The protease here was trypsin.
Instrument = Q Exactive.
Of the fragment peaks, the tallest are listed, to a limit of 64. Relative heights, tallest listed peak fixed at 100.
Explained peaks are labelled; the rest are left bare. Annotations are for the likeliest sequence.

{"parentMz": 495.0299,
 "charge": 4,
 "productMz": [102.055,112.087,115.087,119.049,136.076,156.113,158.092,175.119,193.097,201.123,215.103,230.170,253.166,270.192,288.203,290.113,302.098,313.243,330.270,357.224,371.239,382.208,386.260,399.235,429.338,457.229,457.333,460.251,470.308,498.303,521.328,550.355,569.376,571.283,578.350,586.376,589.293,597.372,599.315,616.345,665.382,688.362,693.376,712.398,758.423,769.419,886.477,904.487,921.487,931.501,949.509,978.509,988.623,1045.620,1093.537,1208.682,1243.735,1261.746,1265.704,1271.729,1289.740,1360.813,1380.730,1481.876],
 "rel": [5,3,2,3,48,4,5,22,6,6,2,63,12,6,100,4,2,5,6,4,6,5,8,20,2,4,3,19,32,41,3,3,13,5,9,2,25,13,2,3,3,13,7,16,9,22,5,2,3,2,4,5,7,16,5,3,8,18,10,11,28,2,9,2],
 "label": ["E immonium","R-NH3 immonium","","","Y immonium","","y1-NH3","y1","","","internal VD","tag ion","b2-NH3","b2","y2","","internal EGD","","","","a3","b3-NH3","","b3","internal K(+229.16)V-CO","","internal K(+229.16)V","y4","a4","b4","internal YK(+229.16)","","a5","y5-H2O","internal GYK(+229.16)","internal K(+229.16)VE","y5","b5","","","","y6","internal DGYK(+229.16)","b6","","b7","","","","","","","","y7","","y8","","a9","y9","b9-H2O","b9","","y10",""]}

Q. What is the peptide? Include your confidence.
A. IREVVDGYK(+229.16)VEGDLR
Conf.: 99%

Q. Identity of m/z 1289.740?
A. The signal at m/z 1289.740 is annotated b9: the first 9 residues (IREVVDGYK), charge 1+.

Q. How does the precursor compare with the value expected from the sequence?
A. The error is +0.6 ppm relative to the theoretical m/z of 495.0296.

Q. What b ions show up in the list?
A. b2, b3, b4, b5, b6, b7 and b9.

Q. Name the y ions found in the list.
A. y1, y2, y4, y5, y6, y7, y8, y9 and y10.